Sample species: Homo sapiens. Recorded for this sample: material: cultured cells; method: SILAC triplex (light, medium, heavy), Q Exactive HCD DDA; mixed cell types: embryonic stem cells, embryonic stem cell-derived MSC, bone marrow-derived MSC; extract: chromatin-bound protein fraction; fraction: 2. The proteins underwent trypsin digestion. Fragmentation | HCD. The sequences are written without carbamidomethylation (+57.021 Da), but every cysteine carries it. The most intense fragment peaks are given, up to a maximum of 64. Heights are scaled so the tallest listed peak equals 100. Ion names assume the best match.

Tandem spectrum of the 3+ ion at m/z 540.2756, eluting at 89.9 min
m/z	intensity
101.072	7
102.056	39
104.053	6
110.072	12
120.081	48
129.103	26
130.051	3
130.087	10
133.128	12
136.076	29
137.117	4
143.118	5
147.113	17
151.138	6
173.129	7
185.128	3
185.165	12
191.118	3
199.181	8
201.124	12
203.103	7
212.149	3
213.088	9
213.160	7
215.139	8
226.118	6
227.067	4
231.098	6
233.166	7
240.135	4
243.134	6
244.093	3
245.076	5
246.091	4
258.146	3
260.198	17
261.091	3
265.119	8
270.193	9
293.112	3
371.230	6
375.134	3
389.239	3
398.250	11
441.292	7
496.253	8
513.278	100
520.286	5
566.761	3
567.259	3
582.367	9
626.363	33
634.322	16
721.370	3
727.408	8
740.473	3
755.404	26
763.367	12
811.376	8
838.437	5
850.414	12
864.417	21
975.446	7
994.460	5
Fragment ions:
y1 147.113
y2 260.198
y3 389.239
y4 520.286
y5 634.322
y6 763.367
y7 864.417
b2 270.193
b3 398.250
b4 513.278
b5 626.363
b6 755.404
y1-H2O 129.103
y1-NH3 130.087
y3-H2O 371.230
y8-H2O 975.446
b3-NH3^2 191.118
b4-NH3 496.253
b7-H2O 838.437
a6 727.408
internal ET-CO 203.103
internal ET-H2O 213.088
internal LE-CO 215.139
internal ET 231.098
internal LE 243.134
internal QD 244.093
internal NM 246.091
internal ME 261.091
internal ENM 375.134
imm(Q) 101.072
imm(E) 102.056
imm(M) 104.053
Match: RIQDLETENMELK, 99%
Mods: none
Molecular formula: C67H115N19O25S
Calculated monoisotopic mass: 1617.8032 Da
Matched intensity: 63%
Bond coverage: 11 of 12
Protein match: PTB domain-containing engulfment adapter protein 1 (GULP1, Q9UBP9)
Measured neutral mass: 1617.805 Da